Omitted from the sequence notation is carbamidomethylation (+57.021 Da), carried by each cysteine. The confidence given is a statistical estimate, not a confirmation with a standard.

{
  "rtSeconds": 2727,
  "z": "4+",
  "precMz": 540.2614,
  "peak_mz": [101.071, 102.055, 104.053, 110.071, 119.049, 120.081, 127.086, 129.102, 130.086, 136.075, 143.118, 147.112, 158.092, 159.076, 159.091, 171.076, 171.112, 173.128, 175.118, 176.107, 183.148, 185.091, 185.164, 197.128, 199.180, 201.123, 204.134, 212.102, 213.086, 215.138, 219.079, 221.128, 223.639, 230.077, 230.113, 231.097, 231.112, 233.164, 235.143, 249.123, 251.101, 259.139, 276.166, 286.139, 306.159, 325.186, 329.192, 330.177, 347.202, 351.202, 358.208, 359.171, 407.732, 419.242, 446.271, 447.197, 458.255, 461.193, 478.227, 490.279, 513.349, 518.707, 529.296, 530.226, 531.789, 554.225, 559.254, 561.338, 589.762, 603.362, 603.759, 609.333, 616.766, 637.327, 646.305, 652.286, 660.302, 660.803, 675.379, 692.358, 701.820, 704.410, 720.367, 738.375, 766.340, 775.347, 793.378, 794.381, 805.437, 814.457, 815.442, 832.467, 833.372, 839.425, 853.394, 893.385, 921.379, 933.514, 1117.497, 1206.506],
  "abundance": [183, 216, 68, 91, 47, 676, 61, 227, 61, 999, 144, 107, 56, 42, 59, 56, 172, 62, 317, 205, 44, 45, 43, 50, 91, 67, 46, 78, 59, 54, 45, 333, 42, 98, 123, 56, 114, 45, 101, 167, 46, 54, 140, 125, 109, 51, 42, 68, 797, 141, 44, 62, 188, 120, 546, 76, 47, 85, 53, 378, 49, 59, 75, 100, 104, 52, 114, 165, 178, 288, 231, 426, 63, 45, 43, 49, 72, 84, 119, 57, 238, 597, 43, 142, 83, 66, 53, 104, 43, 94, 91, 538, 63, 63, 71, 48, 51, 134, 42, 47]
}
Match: VADPEHDHTGFLTEYVATR, probability 99%
Mods: none | Chemical formula: C95H140N26O32 | Calculated mass: 2157.0127 Da | Precursor mass error: +1.8 ppm | Intensity explained: 47% | Cleavages seen: 11 of 18 | Source protein: Mitogen-activated protein kinase (LOC116289672, A0A6P8H7T1) | Protein positions: 173-191 | Neutral mass: 2157.016 Da
Annotation: 136.075 (imm Y), 347.202 (y_3+), 120.081 (imm F), 446.271 (y_4+), 609.333 (y_5+), 175.118 (y_1+), 701.820 (b_13-H2O++), 603.759 (b_11++), 102.055 (imm E), 171.112 (b_2+), 143.118 (a_2+), 738.375 (y_6+), 276.166 (y_2+), 286.139 (b_3+), 530.226 (b_10++), 110.071 (imm H), 660.803 (b_12++ 13C), 766.340 (b_14-H2O++), 660.302 (b_12++), 330.177 (y_3-NH3+), 775.347 (b_14++), 839.425 (y_7+), 213.086 (int(DP)), 231.097 (int(TE)), 158.092 (y_1-NH3+), 215.138 (int(LT)), 259.139 (y_2-NH3+), 197.128 (int(LT-H2O)), 1206.506 (b_11+), 185.091 (int(DP-CO)), 720.367 (y_6-H2O+), 223.639 (y_4++), 329.192 (y_3-H2O+), 159.076 (int(TG))
Likely also present: DNYKPNTLNPIFGK, 3+, precursor 540.95. Ions: 147.112 (y_1+), 204.134 (y_2+), 230.077 (b_2+), 351.202 (y_3+), 561.338 (y_5+), 675.379 (y_6+), 833.372 (b_7+)

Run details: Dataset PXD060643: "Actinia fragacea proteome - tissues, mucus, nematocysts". The sample was taken from Actinia fragacea. Conditions of this sample: material: nematocysts; extract: SDT buffer protein extract, trypsin digest. The sample was digested using trypsin. The instrument in this experiment was Q Exactive HF.